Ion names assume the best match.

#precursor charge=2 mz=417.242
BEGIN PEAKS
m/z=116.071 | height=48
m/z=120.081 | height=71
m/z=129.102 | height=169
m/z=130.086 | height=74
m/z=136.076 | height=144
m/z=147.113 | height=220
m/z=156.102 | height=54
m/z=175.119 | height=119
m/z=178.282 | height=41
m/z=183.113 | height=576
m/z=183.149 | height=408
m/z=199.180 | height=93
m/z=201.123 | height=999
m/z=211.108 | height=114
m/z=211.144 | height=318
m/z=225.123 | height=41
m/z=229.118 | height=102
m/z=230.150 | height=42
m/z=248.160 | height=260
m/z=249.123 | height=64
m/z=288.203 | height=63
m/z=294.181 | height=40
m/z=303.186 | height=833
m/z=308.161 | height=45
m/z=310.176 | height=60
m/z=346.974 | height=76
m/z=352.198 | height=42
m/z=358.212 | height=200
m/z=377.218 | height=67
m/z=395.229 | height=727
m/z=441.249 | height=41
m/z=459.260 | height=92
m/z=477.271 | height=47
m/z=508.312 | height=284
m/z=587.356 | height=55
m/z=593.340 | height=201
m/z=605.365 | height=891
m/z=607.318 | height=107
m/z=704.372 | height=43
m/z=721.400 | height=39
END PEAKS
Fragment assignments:
  147.113 y1 +K
  248.160 y2 +T
  395.229 y3 +F
  508.312 y4 +I
  605.365 y5 +P
  303.186 y5 2+
  229.118 b2 +EV
  129.102 y1-H2O
  130.086 y1-NH3
  230.150 y2-H2O
  377.218 y3-H2O
  587.356 y5-H2O
  294.181 y5-H2O 2+
  211.108 b2-H2O
  308.161 b3-H2O
  201.123 a2
  183.149 internal-PI-CO
  211.144 internal-PI
  249.123 internal-FT
  358.212 internal-PIF
  459.260 internal-PIFT
  120.081 F immonium
Suggested sequence: EVPIFTK
Conf.: 0.99
Modified residues: none
Elemental formula: C40H64N8O11
Share of listed intensity explained: 77%
Backbone bonds with an ion: 5 of 6
Source protein: Vacuolar protein sorting-associated protein 18 homolog (VPS18, Q9P253)
Residues: 40-46
Protein's organism: Homo sapiens

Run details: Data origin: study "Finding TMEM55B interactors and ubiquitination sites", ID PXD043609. Sample species: Homo sapiens. Recorded for this sample: strain: U2OS; material: cells; genotype: overexpression of TMEM55B-GFP; extract: GFP immunoprecipitation, gel bands. Proteolytic enzyme: trypsin. How were the spectra acquired? On Orbitrap Fusion Lumos, using HCD.